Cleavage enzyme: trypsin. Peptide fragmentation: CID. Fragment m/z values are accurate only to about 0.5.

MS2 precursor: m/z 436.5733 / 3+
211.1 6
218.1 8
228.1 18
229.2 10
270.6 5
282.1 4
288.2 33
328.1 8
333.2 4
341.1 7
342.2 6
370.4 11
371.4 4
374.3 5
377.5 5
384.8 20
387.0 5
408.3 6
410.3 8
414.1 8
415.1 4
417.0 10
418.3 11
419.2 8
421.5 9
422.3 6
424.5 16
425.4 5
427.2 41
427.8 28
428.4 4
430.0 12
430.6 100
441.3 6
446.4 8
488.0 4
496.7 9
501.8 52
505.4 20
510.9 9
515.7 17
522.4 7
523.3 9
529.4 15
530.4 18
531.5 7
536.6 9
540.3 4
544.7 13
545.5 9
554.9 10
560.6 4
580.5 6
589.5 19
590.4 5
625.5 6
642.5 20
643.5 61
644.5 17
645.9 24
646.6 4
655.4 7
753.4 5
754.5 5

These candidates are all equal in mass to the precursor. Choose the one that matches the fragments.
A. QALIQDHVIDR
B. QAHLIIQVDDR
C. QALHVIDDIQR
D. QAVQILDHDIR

Answer: D

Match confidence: 0.99
Marked peaks:
b3-NH3 282.1
y2 288.2
y5++ 328.1
y9+++ 370.4
y6++ or b7++ 384.8
b4 427.2
p-H2O+++ 430.6
y7++ 441.3
b9-H2O++ 501.8
y8++ 505.4
b9++ 510.9
y4-NH3 or b5-NH3 523.3
y9++ 554.9
y5 655.4